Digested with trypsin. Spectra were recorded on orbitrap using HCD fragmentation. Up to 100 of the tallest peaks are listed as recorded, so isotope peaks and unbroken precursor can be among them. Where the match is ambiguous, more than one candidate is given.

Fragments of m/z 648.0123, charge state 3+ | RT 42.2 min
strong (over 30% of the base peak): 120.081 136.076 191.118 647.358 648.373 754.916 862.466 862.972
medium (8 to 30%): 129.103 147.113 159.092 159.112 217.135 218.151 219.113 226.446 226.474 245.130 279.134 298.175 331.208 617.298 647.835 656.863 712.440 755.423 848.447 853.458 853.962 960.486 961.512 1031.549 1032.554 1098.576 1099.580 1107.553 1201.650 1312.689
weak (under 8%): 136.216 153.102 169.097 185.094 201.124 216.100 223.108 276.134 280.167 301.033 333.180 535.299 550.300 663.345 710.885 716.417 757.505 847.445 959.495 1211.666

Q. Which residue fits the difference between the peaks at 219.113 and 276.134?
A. A gap of 57.021 fits glycine (G), residue mass 57.021.

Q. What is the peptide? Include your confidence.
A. AFGGTPVTIHLTVTDVDAK - firm

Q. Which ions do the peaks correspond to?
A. immonium F at 120.081 | a2 at 191.118 | y14++ at 754.916 | y17++ isotope at 862.972 | y17++ at 862.466 | y1 at 147.113 | y14++ isotope at 755.423 | y1-H2O at 129.103 | b2 at 219.113 | y2 at 218.151 | y8 at 848.447 | y10 at 1098.576 | y9 at 961.512 | y17-NH3++ at 853.962 | y10 isotope at 1099.580 | y17-H2O++ at 853.458 | y12++ at 656.863 | y12 at 1312.689 | internal-TPV at 298.175 | y3 at 333.180 | y11 at 1211.666 | y2-NH3 at 201.124 | internal-TPV-H2O at 280.167 | internal-GGT at 216.100 | b3 at 276.134